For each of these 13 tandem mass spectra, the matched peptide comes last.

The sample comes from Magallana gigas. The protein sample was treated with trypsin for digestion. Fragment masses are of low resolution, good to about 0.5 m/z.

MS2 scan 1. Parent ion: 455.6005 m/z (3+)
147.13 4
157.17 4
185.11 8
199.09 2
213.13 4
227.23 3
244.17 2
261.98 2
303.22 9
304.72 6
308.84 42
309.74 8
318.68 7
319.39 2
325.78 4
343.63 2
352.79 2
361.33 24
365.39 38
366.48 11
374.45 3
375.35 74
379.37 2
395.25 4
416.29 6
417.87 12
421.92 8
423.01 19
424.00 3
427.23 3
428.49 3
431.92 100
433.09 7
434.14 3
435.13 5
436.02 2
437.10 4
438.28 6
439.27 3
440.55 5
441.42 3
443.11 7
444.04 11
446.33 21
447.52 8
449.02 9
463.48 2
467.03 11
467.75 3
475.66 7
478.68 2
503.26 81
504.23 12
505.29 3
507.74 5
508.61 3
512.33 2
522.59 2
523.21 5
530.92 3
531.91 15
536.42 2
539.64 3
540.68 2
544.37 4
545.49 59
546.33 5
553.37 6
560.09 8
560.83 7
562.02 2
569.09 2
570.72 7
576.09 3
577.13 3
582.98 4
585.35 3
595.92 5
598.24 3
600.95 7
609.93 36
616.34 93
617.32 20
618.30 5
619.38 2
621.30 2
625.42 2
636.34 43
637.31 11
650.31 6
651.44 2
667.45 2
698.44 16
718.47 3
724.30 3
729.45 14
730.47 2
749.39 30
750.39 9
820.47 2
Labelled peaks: 147.13 -> y1, 303.22 -> y3, 308.84 -> y6^2, 365.39 -> y7^2, 375.35 -> b7^2, 421.92 -> y8^2, 431.92 -> b8^2, 503.26 -> y5, 504.23 -> y5 iso1, 523.21 -> b5, 531.91 -> b10^2, 609.93 -> b12^2, 616.34 -> y6, 617.32 -> y6 iso1, 636.34 -> b6, 637.31 -> b6 iso1, 729.45 -> y7, 730.47 -> y7 iso1, 749.39 -> b7, 750.39 -> b7 iso1
Match: VHNATLILAEGVK
Confidence in the match: 99%
Formula: C61H105N17O18
Backbone bonds with an ion: 6 of 12
Residues the ladder does not order: V1-T5, A9-E10, G11-V12

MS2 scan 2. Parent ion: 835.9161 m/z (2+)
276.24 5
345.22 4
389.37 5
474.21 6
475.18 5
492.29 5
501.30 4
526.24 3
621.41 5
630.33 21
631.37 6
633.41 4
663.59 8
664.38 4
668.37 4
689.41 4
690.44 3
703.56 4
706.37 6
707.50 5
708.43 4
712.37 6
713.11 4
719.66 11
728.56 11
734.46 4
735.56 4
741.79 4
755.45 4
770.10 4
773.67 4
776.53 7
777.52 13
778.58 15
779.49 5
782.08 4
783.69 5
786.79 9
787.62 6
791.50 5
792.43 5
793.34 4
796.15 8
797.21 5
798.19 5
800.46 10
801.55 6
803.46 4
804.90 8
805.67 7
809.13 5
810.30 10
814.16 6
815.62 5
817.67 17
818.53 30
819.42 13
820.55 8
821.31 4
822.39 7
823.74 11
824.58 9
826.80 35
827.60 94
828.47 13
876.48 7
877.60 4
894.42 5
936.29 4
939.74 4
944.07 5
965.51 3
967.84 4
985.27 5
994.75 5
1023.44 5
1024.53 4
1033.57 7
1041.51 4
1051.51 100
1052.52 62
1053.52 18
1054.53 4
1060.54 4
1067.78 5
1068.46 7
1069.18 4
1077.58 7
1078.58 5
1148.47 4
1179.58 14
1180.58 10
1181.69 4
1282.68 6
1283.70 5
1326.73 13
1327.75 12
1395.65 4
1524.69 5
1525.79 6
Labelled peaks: 276.24 -> y2, 345.22 -> b3, 389.37 -> y3, 474.21 -> b4-H2O, 492.29 -> b4, 706.37 -> y6, 719.66 -> y12-H2O^2, 728.56 -> y12^2, 800.46 -> b7-H2O, 801.55 -> b7-H2O iso1, 818.53 -> b7, 819.42 -> b7 iso1, 826.80 -> parent-H2O^2, 965.51 -> b8, 1033.57 -> y9-H2O, 1051.51 -> y9, 1052.52 -> y9 iso1, 1179.58 -> y10, 1180.58 -> y10 iso1, 1282.68 -> b11, 1283.70 -> b11 iso1, 1326.73 -> y11, 1327.75 -> y11 iso1, 1395.65 -> b12, 1524.69 -> b13, 1525.79 -> b13 iso1
Match: NTEFKPTFTTDLEK
Confidence in the match: 99%
Formula: C75H115N17O26
Backbone bonds with an ion: 9 of 13
Protein: Corrinoid adenosyltransferase MMAB (A0A8W8K0X1)
Position in protein: 480-493
Residues the ladder does not order: N1-T2, P6-T7, T9-D11

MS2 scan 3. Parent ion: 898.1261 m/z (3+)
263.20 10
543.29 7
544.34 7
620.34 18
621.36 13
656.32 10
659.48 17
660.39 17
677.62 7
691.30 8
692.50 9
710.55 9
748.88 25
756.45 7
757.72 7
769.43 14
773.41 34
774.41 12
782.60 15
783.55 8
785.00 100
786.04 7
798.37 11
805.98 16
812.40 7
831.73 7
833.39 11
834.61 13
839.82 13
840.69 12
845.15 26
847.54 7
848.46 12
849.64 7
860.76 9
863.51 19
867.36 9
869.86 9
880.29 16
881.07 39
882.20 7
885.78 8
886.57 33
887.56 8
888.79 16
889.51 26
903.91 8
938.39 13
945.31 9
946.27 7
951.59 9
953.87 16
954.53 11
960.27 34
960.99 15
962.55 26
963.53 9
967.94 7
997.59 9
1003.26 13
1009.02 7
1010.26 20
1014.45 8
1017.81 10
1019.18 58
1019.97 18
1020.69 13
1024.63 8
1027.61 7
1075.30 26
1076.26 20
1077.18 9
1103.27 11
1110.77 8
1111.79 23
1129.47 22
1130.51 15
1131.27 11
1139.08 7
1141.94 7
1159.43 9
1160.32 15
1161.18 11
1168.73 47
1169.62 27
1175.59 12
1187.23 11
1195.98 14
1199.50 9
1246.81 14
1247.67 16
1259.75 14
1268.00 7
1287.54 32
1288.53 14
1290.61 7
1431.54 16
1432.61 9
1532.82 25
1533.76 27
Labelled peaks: 543.29 -> b6, 544.34 -> y4, 656.32 -> b7, 659.48 -> y5, 756.45 -> y6-NH3, 769.43 -> b8, 773.41 -> y6, 774.41 -> y6 iso1, 782.60 -> b15^2, 834.61 -> y14^2, 839.82 -> b16^2, 860.76 -> y23^3, 886.57 -> y7, 887.56 -> y7 iso1, 903.91 -> b17^2, 951.59 -> b18-H2O^2, 960.27 -> b18^2, 962.55 -> y16^2, 997.59 -> y8-NH3 or a10, 1014.45 -> y8, 1017.81 -> b19^2, 1019.18 -> y17^2, 1075.30 -> b20^2, 1129.47 -> y9, 1130.51 -> y9 iso1, 1139.08 -> b21^2, 1168.73 -> y20^2, 1195.98 -> b22^2, 1246.81 -> y22^2, 1259.75 -> b23^2, 1290.61 -> y23^2
Match: LSGVDAIIQQHSSQVDQLNDQLQR
Confidence in the match: 99%
Formula: C112H186N36O41
Backbone bonds with an ion: 16 of 23
Protein: Uncharacterized protein (A0A8W8IF89)
Position in protein: 734-757
Residues the ladder does not order: G3-V4, D5-A6, H11-V15

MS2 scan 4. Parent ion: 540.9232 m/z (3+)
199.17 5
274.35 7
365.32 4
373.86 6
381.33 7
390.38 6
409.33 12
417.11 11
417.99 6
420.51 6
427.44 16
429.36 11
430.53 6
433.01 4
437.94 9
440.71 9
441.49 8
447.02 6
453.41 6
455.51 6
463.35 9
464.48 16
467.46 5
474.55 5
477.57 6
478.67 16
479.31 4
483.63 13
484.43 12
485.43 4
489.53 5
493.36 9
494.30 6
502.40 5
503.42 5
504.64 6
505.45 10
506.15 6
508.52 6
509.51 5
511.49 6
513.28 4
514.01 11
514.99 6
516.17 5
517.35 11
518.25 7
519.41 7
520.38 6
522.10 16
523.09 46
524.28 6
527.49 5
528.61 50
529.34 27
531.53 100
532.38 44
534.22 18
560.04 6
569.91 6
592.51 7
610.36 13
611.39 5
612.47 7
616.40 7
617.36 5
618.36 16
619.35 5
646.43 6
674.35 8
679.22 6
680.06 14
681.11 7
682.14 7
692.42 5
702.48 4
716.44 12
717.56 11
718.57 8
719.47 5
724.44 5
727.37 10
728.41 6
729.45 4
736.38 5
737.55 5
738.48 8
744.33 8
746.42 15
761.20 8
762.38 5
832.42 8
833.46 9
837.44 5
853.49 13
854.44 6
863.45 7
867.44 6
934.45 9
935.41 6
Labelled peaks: 429.36 -> b7-H2O^2, 493.36 -> b8-H2O^2, 618.36 -> y5, 619.35 -> y5 iso1, 744.33 -> b6-H2O, 746.42 -> y6 or y12^2
Match: EKSC(+57.02)EQLQDLENK
Confidence in the match: 90%
Formula: C65H109N19O27S
Backbone bonds with an ion: 1 of 12
Protein: Mitochondria-eating protein (CGI_10021277, K1S0J9)
Position in protein: 91-103
Residues the ladder does not order: E1-Q8, D9-K13

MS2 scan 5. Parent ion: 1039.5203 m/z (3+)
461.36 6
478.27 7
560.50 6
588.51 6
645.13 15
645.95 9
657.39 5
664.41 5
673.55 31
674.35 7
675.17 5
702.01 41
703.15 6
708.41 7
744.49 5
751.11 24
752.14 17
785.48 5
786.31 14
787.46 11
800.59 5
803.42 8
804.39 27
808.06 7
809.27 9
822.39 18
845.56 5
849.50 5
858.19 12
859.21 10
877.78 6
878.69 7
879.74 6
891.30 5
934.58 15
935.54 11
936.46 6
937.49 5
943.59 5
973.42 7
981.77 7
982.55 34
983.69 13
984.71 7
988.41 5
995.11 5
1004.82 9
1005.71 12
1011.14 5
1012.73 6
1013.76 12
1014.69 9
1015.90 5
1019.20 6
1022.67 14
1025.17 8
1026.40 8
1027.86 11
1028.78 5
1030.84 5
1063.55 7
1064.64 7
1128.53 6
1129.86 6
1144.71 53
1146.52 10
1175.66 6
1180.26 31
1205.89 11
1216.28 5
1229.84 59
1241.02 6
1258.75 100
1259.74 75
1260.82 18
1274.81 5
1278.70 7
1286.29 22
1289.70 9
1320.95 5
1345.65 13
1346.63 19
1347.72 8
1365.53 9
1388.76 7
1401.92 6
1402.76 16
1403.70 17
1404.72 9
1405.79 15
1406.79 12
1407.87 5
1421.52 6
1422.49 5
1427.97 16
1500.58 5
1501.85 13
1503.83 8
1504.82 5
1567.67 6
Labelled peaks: 478.27 -> y4, 645.13 -> b11^2, 673.55 -> y12^2, 702.01 -> y13^2, 708.41 -> y6, 751.11 -> b13^2, 803.42 -> y7-H2O, 804.39 -> y7-NH3, 809.27 -> y15^2, 858.19 -> b15^2, 934.58 -> b8, 1027.86 -> b19^2, 1063.55 -> y9, 1175.66 -> b10, 1345.65 -> y12, 1401.92 -> b12, 1402.76 -> y13, 1403.70 -> y13 iso1, 1503.83 -> y14, 1504.82 -> y14 iso1
Match: VM(+15.99)SDLQDEQILLVLTGPGQQNITEAMEK
Confidence in the match: 90%
Formula: C132H222N34O48S2
Backbone bonds with an ion: 11 of 27
Residues the ladder does not order: V1-E8, Q9-I10, P17-Q19, Q20-I22, T23-E24, A25-K28

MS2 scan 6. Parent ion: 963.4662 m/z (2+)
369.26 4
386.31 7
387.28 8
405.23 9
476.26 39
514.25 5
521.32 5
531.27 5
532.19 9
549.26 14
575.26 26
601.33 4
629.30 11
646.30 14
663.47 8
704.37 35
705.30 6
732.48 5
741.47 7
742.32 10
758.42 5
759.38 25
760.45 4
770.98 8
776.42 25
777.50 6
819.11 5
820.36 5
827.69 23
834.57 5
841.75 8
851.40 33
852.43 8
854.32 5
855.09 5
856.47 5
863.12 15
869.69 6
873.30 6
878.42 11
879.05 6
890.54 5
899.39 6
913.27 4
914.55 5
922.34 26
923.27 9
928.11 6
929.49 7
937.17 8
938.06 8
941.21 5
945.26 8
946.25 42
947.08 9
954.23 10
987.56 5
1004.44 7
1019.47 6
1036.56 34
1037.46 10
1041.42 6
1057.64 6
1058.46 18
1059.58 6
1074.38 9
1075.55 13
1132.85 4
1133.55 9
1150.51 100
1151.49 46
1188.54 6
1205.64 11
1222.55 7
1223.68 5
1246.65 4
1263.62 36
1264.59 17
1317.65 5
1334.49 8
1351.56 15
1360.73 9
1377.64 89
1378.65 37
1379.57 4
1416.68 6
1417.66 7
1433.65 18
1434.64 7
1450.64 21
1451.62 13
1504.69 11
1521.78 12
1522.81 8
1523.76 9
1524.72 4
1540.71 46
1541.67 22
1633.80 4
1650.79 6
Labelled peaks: 369.26 -> b4-NH3, 386.31 -> b4, 405.23 -> y3, 476.26 -> y4, 521.32 -> a5, 531.27 -> b5-H2O, 532.19 -> b5-NH3, 549.26 -> b5, 575.26 -> y5, 646.30 -> b6-NH3, 663.47 -> b6, 704.37 -> y6, 705.30 -> y6 iso1, 758.42 -> b7-H2O, 759.38 -> b7-NH3, 760.45 -> b7-NH3 iso1, 770.98 -> y13^2, 776.42 -> b7, 777.50 -> b7 iso1, 827.69 -> y14^2, 851.40 -> y7, 852.43 -> y7 iso1, 863.12 -> y15^2, 873.30 -> b8-NH3, 890.54 -> b8, 922.34 -> y8, 923.27 -> y8 iso1, 1004.44 -> b9, 1019.47 -> y9-NH3, 1036.56 -> y9, 1037.46 -> y9 iso1, 1057.64 -> b10-H2O, 1058.46 -> b10-NH3, 1059.58 -> b10-NH3 iso1, 1075.55 -> b10, 1133.55 -> y10-NH3, 1150.51 -> y10, 1151.49 -> y10 iso1, 1205.64 -> b11-NH3, 1222.55 -> b11, 1223.68 -> b11 iso1, 1246.65 -> y11-NH3, 1263.62 -> y11, 1264.59 -> y11 iso1, 1334.49 -> b12-NH3, 1351.56 -> b12, 1377.64 -> y12, 1378.65 -> y12 iso1, 1433.65 -> b13-NH3, 1434.64 -> b13-NH3 iso1, 1450.64 -> b13, 1451.62 -> b13 iso1, 1504.69 -> b14-NH3, 1521.78 -> b14, 1522.81 -> b14 iso1, 1523.76 -> y13-NH3, 1524.72 -> y13-NH3 iso1, 1540.71 -> y13, 1541.67 -> y13 iso1, 1633.80 -> b15-NH3, 1650.79 -> b15
Match: SNALYNLNNAFEVAEEK
Confidence in the match: 99%
Formula: C84H128N22O30
Backbone bonds with an ion: 14 of 16
Residues the ladder does not order: S1-N2, E16-K17

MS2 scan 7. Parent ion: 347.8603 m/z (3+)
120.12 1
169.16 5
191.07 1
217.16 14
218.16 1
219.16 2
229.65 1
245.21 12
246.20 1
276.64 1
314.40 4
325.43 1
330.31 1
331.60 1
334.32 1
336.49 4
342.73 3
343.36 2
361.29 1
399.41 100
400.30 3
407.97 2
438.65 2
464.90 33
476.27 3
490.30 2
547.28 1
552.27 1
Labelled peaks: 217.16 -> a2, 245.21 -> b2, 314.40 -> y5^2, 342.73 -> y6^2, 399.41 -> y7^2, 464.90 -> y8^2, 490.30 -> y4
Match: IMIGHFPAR
Confidence in the match: 99%
Formula: C48H76N14O10S
Backbone bonds with an ion: 5 of 8
Residues the ladder does not order: F6-R9

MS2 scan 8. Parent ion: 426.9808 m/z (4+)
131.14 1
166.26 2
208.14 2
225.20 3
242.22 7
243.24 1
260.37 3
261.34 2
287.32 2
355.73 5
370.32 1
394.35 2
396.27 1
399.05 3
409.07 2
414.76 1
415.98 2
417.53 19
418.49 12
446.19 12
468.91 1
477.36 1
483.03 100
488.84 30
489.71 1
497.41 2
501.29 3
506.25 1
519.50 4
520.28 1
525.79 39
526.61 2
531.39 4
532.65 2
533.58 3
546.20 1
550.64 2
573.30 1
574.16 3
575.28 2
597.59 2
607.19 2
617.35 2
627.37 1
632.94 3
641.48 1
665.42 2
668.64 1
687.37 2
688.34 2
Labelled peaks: 225.20 -> b2-NH3, 242.22 -> b2, 355.73 -> y8^3, 446.19 -> y11^3, 488.84 -> y12^3, 531.39 -> y13^3, 532.65 -> y8^2, 632.94 -> y10^2
Match: LQQAAEAYKELERR
Confidence in the match: 99%
Formula: C73H121N23O24
Backbone bonds with an ion: 5 of 13
Residues the ladder does not order: A5-E6, A7-R14

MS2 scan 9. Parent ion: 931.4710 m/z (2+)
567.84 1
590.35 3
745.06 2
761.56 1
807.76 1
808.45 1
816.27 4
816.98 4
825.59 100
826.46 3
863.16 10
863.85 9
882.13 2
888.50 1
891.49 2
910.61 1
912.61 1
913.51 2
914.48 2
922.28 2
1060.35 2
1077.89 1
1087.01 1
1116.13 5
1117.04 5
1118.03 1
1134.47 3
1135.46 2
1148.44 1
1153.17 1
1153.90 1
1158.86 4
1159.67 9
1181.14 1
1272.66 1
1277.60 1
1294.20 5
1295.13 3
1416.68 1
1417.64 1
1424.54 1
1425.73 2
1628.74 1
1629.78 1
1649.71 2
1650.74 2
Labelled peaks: 590.35 -> y5, 825.59 -> y13^2
Match: VIPQFEEQWDKEVSK
Confidence in the match: 99%
Formula: C85H128N20O27
Backbone bonds with an ion: 2 of 14
Residues the ladder does not order: V1-I2, P3-D10, K11-K15

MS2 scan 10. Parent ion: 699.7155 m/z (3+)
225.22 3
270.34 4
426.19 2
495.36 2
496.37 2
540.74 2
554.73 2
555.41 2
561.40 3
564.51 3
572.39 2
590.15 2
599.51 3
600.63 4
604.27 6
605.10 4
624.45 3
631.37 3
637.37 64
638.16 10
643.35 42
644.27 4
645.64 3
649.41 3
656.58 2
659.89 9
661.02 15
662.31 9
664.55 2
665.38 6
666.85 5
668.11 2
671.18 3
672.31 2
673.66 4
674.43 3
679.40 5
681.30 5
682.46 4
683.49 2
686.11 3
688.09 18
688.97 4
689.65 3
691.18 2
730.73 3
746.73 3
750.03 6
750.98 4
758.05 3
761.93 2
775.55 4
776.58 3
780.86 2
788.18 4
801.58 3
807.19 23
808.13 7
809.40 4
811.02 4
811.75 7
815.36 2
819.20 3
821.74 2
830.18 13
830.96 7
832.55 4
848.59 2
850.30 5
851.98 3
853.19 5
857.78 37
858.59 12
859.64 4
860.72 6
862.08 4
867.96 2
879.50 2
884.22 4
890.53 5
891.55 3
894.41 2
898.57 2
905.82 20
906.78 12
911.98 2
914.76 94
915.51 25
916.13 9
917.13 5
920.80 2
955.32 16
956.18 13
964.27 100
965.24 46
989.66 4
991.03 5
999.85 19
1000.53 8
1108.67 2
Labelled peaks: 496.37 -> y4, 624.45 -> y5, 643.35 -> y17^3, 661.02 -> y18-H2O^3 or y18-NH3^3, 807.19 -> y14^2, 857.78 -> y15^2, 905.82 -> y16-H2O^2 or y16-NH3^2, 914.76 -> y16^2, 955.32 -> y17-H2O^2 or y17-NH3^2, 964.27 -> y17^2, 999.85 -> y18^2
Match: VAVNTNVSDLAEFLQHVIK
Confidence in the match: 98%
Formula: C94H153N25O29
Backbone bonds with an ion: 7 of 18
Residues the ladder does not order: N6-L14, H16-K19

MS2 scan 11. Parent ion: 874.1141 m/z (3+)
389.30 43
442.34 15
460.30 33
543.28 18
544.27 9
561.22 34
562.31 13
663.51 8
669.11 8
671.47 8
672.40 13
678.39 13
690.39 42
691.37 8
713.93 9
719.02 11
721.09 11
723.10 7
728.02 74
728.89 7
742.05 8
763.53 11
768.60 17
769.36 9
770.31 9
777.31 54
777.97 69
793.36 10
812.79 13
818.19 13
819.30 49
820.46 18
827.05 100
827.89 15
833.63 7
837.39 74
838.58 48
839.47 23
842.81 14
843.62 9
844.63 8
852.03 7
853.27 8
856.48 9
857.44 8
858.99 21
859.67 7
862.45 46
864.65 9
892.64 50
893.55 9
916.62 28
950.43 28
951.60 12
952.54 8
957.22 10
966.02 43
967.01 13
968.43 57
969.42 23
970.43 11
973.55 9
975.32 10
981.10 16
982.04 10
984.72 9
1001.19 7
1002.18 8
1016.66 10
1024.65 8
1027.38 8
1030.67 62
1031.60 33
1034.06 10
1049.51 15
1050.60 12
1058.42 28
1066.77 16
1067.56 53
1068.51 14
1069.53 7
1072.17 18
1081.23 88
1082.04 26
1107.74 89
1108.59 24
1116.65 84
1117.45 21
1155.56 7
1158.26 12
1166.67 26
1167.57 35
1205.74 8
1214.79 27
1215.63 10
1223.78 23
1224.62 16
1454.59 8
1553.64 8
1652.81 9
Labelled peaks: 389.30 -> y3, 460.30 -> y4, 543.28 -> y5-H2O, 561.22 -> y5, 562.31 -> y5 iso1, 672.40 -> y6-H2O, 690.39 -> y6, 691.37 -> y6 iso1, 719.02 -> b14-H2O^2, 728.02 -> b14^2, 777.31 -> b15^2, 827.05 -> b16^2, 837.39 -> y7, 838.58 -> y7 iso1, 892.64 -> b17^2, 957.22 -> b18-H2O^2, 966.02 -> b18^2, 968.43 -> y8, 969.42 -> y8 iso1, 1002.18 -> y18-H2O^2, 1027.38 -> b10, 1030.67 -> b19^2, 1049.51 -> y9-H2O, 1050.60 -> y9-H2O iso1, 1067.56 -> y9, 1072.17 -> b20-H2O^2, 1081.23 -> b20^2, 1107.74 -> b21-H2O^2, 1116.65 -> b21^2, 1155.56 -> b11, 1158.26 -> b22-H2O^2, 1166.67 -> y10, 1167.57 -> b22^2, 1214.79 -> b23-H2O^2, 1223.78 -> b23^2, 1454.59 -> b14, 1553.64 -> b15, 1652.81 -> b16
Match: VEANADDQIAKDLAVVMFETATLR
Confidence in the match: 99%
Formula: C113H186N30O39S
Backbone bonds with an ion: 12 of 23
Residues the ladder does not order: V1-A10, D12-A14

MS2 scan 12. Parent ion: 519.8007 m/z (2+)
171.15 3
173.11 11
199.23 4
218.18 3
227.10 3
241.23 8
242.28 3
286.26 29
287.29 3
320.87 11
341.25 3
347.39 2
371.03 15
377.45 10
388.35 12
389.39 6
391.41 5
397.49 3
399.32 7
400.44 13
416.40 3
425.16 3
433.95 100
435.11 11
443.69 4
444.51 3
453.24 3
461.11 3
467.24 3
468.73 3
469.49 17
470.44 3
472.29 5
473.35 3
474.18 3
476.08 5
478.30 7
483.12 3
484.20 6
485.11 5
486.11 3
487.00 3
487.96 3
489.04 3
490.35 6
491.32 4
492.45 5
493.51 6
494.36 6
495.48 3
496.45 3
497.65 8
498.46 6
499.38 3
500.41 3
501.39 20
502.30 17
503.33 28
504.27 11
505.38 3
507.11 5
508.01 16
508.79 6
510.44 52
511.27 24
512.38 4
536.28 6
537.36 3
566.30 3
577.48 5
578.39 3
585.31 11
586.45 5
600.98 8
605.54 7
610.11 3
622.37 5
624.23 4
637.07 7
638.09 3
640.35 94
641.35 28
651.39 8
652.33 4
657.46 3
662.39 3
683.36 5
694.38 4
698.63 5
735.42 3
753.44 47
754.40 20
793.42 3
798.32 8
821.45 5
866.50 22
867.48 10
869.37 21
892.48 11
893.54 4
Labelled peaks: 173.11 -> b2, 218.18 -> y2, 286.26 -> b3, 320.87 -> y6^2, 377.45 -> y7^2, 388.35 -> y4, 399.32 -> b4, 433.95 -> y8^2, 469.49 -> y9^2, 503.33 -> y5, 504.27 -> y5 iso1, 510.44 -> parent-H2O^2, 536.28 -> b5, 537.36 -> b5 iso1, 622.37 -> y6-H2O, 640.35 -> y6, 641.35 -> y6 iso1, 651.39 -> b6, 652.33 -> b6 iso1, 735.42 -> y7-H2O, 753.44 -> y7, 754.40 -> y7 iso1, 821.45 -> b8, 866.50 -> y8, 867.48 -> y8 iso1, 892.48 -> b9, 893.54 -> b9 iso1
Match: TALIHDGLAK
Confidence in the match: 99%
Formula: C46H79N13O14
Backbone bonds with an ion: 8 of 9
Residues the ladder does not order: G7-L8

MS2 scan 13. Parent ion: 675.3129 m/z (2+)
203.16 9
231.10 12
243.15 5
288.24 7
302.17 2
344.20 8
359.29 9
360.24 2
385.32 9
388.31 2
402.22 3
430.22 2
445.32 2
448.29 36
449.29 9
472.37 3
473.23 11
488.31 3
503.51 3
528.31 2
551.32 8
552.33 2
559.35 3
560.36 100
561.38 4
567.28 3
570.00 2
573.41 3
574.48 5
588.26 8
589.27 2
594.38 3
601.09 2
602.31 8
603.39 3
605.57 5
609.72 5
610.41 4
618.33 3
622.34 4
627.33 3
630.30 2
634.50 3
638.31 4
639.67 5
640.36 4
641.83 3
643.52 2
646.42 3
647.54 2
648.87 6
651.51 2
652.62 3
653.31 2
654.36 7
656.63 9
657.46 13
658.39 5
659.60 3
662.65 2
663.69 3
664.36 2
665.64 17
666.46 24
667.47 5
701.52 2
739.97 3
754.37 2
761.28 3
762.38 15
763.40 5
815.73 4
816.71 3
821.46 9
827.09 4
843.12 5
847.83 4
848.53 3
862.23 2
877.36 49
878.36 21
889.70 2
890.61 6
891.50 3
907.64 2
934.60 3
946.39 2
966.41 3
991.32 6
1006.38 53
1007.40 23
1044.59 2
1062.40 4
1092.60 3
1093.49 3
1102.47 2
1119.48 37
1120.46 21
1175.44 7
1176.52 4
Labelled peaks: 203.16 -> a2, 231.10 -> b2, 288.24 -> y2, 344.20 -> b3, 359.29 -> y3, 360.24 -> y3 iso1, 445.32 -> a4, 473.23 -> b4, 488.31 -> y4, 560.36 -> y9^2, 588.26 -> b5, 589.27 -> b5 iso1, 602.31 -> y5, 603.39 -> y5 iso1, 666.46 -> parent-H2O^2, 762.38 -> y6, 763.40 -> y6 iso1, 877.36 -> y7, 878.36 -> y7 iso1, 991.32 -> b8, 1006.38 -> y8, 1007.40 -> y8 iso1, 1062.40 -> b9, 1102.47 -> y9-NH3, 1119.48 -> y9, 1120.46 -> y9 iso1, 1175.44 -> b10, 1176.52 -> b10 iso1
Match: MVIEDC(+57.02)NEALR
Confidence in the match: 99%
Formula: C54H92N16O20S2
Backbone bonds with an ion: 9 of 10
Residues the ladder does not order: M1-V2